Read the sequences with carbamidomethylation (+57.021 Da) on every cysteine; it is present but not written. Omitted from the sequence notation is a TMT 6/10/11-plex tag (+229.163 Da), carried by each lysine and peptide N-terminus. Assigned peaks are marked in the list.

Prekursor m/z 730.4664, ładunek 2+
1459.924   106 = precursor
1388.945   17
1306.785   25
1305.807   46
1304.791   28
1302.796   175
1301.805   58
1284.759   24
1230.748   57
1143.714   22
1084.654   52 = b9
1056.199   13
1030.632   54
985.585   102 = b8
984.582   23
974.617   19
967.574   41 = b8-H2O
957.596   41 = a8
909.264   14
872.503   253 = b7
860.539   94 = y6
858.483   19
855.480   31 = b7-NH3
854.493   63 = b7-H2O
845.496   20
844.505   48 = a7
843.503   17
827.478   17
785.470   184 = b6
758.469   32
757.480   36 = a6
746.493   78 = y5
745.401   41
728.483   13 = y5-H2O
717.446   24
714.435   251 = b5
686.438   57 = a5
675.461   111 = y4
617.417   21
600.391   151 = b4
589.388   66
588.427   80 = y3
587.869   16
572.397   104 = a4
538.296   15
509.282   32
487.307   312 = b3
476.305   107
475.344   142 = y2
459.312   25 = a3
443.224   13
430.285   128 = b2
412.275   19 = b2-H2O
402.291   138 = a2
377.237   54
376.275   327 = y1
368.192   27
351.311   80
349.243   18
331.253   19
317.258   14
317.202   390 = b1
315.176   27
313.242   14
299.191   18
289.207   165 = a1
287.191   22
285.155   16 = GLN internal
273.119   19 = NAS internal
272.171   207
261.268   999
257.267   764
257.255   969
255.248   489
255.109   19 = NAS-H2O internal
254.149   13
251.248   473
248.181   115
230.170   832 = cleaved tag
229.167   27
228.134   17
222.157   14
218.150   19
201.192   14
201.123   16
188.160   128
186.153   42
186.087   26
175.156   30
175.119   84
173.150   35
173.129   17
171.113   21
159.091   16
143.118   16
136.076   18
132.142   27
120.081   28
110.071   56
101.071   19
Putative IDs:
#1 SLGLNASLVK - secure, 99%
Calculated monoisotopic mass: 1458.9176 Da
Backbone bonds with an ion: 9 of 9
Order not fixed by the main ion series: none

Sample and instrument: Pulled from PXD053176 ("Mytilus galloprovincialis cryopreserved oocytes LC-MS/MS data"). The sample was sourced from Mytilus galloprovincialis. Sample conditions: material: oocytes; multiplexed conditions: seawater control, DMSO 1.5 M, ethylene glycol 1.5 M, each cryoprotectant with flash freezing or monitored slow freezing; fraction: 8. The peptides come from proteins digested with trypsin. Instrument used: LTQ Orbitrap Elite.